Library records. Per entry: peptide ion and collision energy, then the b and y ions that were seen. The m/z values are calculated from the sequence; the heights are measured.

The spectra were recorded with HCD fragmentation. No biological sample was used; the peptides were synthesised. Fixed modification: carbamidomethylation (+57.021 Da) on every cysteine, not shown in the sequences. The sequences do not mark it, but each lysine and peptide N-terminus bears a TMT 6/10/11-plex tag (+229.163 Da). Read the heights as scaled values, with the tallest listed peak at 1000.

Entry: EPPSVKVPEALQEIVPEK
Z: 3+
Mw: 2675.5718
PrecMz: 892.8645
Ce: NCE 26
ions:
  359.21: 571  # b1
  598.38: 428  # b7++
  602.37: 1000  # y3
  701.44: 286  # y4
  711.42: 143  # b9++
  803.48: 286  # b11++
  867.51: 286  # b12++
  932.04: 286  # b13++
  988.58: 286  # b14++
  1038.11: 571  # b15++
  1159.69: 428  # y17++

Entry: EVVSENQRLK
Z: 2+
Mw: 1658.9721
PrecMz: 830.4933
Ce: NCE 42
ions:
  359.21: 1000  # b1
  376.28: 410  # y1
  458.28: 560  # b2
  489.36: 230  # y2
  557.35: 290  # b3
  586.32: 180  # b8++
  644.38: 130  # b4
  887.56: 180  # y5
  1103.64: 240  # y7
  1202.71: 110  # y8
  1284.71: 130  # b9
  1301.77: 170  # y9

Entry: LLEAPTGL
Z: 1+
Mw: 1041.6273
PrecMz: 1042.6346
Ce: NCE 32
ions:
  290.17: 20  # y3
  343.25: 350  # b1
  387.22: 150  # y4
  456.34: 320  # b2
  458.26: 60  # y5
  585.38: 1000  # b3
  656.42: 870  # b4
  753.47: 40  # b5
  854.52: 70  # b6
  911.54: 60  # b7

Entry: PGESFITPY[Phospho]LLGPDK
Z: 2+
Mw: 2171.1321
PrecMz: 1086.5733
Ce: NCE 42
ions:
  376.28: 1000  # y1
  384.24: 160  # b2
  491.30: 30  # y2
  513.29: 470  # b3
  588.36: 380  # y3
  600.32: 540  # b4
  645.38: 580  # y4
  747.39: 620  # b5
  758.46: 190  # y5
  860.47: 370  # b6
  871.55: 90  # y6
  961.52: 250  # b7
  1211.63: 70  # y8
  1312.68: 20  # y9
  1414.69: 20  # b10

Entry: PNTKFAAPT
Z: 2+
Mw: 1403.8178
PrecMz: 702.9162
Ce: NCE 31
ions:
  217.12: 140  # y2
  288.16: 20  # y3
  441.27: 20  # b2
  450.29: 60  # b4++
  523.82: 140  # b5++
  542.31: 20  # b3
  559.34: 520  # b6++
  594.86: 1000  # b7++
  643.39: 40  # b8++
  863.52: 40  # y6
  899.57: 20  # b4
  964.57: 20  # y7
  1046.64: 30  # b5
  1078.61: 10  # y8
  1117.68: 80  # b6
  1188.71: 130  # b7

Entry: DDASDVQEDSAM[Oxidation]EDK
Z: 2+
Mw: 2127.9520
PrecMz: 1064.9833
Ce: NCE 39
ions:
  345.20: 260  # b1
  376.28: 870  # y1
  460.22: 710  # b2
  491.30: 200  # y2
  531.26: 180  # b3
  618.29: 130  # b4
  620.35: 130  # y3
  733.32: 1000  # b5
  767.38: 10  # y4
  832.39: 230  # b6
  838.42: 10  # y5
  925.45: 40  # y6
  960.45: 180  # b7
  1040.48: 10  # y7
  1089.49: 90  # b8
  1169.52: 10  # y8
  1204.52: 200  # b9
  1291.55: 40  # b10
  1297.58: 10  # y9
  1362.59: 30  # b11

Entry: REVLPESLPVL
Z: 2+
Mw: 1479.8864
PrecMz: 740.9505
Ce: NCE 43
ions:
  132.10: 30  # y1
  231.17: 320  # y2
  328.22: 400  # y3
  386.27: 210  # b1
  412.76: 280  # b5++
  477.28: 1000  # b6++
  515.31: 190  # b2
  520.80: 980  # b7++
  577.34: 190  # b8++
  614.38: 200  # b3
  625.87: 50  # b9++
  727.47: 390  # b4
  824.52: 40  # b5
  953.56: 450  # b6
  1040.59: 500  # b7
  1153.68: 150  # b8

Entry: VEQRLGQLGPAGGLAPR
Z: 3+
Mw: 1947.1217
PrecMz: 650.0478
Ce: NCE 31
ions:
  175.12: 190  # y1
  272.17: 140  # y2
  329.24: 160  # b1
  343.21: 50  # y3
  369.72: 220  # y8++
  371.72: 170  # b4++
  398.23: 90  # y9++
  428.27: 30  # b5++
  454.77: 20  # y10++
  456.29: 30  # y4
  456.78: 70  # b6++
  458.28: 410  # b2
  513.31: 40  # y5
  520.81: 150  # b7++
  570.34: 160  # y6
  577.35: 130  # b8++
  586.34: 50  # b3
  605.86: 250  # b9++
  641.37: 130  # y7
  654.39: 20  # b10++
  681.90: 30  # y14++
  689.90: 90  # b11++
  718.41: 60  # b12++
  738.43: 340  # y8
  742.44: 10  # b4
  745.93: 700  # y15++
  746.93: 530  # b13++
  795.45: 530  # y9
  803.47: 540  # b14++
  810.45: 310  # y16++
  838.99: 1000  # b15++
  887.51: 140  # b16++
  908.53: 140  # y10
  912.55: 20  # b6
  1036.59: 30  # y11
  1040.60: 20  # b7
  1093.61: 80  # y12
  1153.69: 20  # b8
  1206.70: 70  # y13
  1210.71: 20  # b9

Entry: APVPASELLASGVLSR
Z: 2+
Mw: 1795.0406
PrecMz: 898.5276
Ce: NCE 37
ions:
  175.12: 140  # y1
  262.15: 30  # y2
  301.21: 1000  # b1
  375.24: 40  # y3
  398.26: 250  # b2
  474.30: 20  # y4
  497.33: 460  # b3
  531.32: 50  # y5
  618.36: 90  # y6
  650.37: 70  # y13++
  665.42: 60  # b5
  689.39: 140  # y7
  752.45: 30  # b6
  802.48: 120  # y8
  881.49: 140  # b7
  915.56: 160  # y9
  994.58: 90  # b8
  1044.60: 60  # y10
  1107.66: 50  # b9
  1131.64: 120  # y11
  1178.70: 30  # b10
  1202.67: 80  # y12
  1265.73: 10  # b11
  1299.73: 690  # y13
  1322.75: 20  # b12
  1398.80: 50  # y14
  1421.82: 20  # b13
  1495.85: 740  # y15
  1621.94: 40  # b15

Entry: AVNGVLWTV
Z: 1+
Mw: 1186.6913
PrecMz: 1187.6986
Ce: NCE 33
ions:
  301.21: 250  # b1
  400.28: 290  # b2
  405.21: 20  # y3
  514.32: 230  # b3
  571.34: 500  # b4
  670.41: 1000  # b5
  783.49: 930  # b6
  969.57: 240  # b7
  1070.62: 150  # b8

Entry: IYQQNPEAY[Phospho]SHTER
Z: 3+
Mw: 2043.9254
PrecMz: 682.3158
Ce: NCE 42
ions:
  175.12: 320  # y1
  271.64: 40  # y4++
  304.16: 110  # y2
  343.25: 870  # b1
  405.21: 180  # y3
  472.19: 40  # y7++
  506.32: 1000  # b2
  542.27: 130  # y4
  585.23: 60  # y9++
  629.30: 180  # y5
  634.38: 730  # b3
  762.43: 290  # b4
  872.33: 130  # y6
  876.48: 220  # b5
  943.37: 310  # y7
  1072.41: 50  # y8
  1169.46: 190  # y9